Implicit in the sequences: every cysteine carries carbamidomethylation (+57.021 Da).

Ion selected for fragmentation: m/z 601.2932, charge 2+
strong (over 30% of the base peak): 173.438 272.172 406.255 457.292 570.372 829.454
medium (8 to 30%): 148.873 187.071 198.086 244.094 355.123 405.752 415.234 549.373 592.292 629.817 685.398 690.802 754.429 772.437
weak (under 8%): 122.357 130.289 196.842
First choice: EGGEGSDLGKPR
ID confidence: very strong
PTMs: none | Chemical formula: C48H80N16O20 | Mass error: -1.4 ppm | Bond coverage: 8 of 11 | Protein's organism: Mus musculus | Neutral mass: 1200.572 Da
Labelled peaks: {"b(2)": 187.07, "b(3)": 244.09, "y(2)": 272.17, "b(4)-H2O": 355.12, "y(8) 2+": 415.23, "y(4)": 457.29, "y(5)": 570.37, "parent-H2O 2+": 592.29, "y(6)": 685.40, "y(7)-H2O": 754.43, "y(7)": 772.44, "y(8)": 829.45}

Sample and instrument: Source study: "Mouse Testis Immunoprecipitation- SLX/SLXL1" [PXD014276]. The sample was taken from Mus musculus. Conditions of this sample: material: testis lysate; treatment: SLX/SLXL1 antibody immunoprecipitation. For digestion, trypsin was used. Fragmentation = HCD.